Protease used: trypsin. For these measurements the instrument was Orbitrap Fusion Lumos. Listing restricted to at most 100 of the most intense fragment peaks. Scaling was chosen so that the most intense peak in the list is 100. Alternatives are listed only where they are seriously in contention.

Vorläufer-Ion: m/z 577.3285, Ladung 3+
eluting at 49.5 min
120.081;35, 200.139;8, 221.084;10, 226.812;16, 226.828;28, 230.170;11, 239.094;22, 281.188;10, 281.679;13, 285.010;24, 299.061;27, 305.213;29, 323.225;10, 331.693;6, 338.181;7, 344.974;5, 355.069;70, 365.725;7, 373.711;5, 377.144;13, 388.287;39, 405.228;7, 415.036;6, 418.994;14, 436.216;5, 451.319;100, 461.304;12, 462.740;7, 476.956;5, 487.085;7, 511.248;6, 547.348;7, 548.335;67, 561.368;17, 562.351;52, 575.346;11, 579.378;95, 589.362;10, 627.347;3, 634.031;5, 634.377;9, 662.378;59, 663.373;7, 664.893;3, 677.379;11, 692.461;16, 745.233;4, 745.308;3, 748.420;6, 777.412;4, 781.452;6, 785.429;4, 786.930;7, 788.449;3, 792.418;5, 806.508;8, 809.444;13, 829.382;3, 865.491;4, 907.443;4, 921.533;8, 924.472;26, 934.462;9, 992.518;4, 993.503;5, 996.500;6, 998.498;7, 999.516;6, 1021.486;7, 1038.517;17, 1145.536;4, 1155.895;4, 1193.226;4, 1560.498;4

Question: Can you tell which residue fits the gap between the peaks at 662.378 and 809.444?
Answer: The separation is 147.066, consistent with phenylalanine (F) at residue mass 147.068.

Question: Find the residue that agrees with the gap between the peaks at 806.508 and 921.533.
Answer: The residue mass of aspartate (D) is 115.027, which matches the gap of 115.025.

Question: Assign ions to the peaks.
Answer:
m/z 451.319: y(1) +K[TMTpro]
m/z 579.378: y(2) +Q
m/z 692.461: y(3) +I
m/z 806.508: y(4) +N
m/z 921.533: y(5) +D
m/z 548.335: b(2) +DK[TMTpro]
m/z 662.378: b(3) +N
m/z 331.693: b(3)(2+)
m/z 809.444: b(4) +F
m/z 405.228: b(4)(2+)
m/z 924.472: b(5) +D
m/z 462.740: b(5)(2+)
m/z 1038.517: b(6) +N
m/z 561.368: y(2)-H2O
m/z 562.351: y(2)-NH3
m/z 281.679: y(2)-NH3(2+)
m/z 792.418: b(4)-NH3
m/z 907.443: b(5)-NH3
m/z 1021.486: b(6)-NH3
m/z 511.248: b(6)-NH3(2+)
m/z 634.377: a(3)
m/z 781.452: a(4)
m/z 865.491: precursor(2+)
m/z 377.144: NFD internal
m/z 547.348: K[TMTpro]N internal
m/z 120.081: imm. F
m/z 305.213: intact tag

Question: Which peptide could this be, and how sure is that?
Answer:
- DK[TMTpro]NFDNIQK[TMTpro], 99%

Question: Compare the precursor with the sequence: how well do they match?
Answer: Theoretical m/z 577.3291; mass error -1.1 ppm.

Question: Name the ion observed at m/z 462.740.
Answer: The signal at m/z 462.740 is annotated b(5)(2+): the first 5 residues (DKNFD), charge 2+.

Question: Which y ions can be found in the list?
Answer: y1, y2, y3, y4 and y5.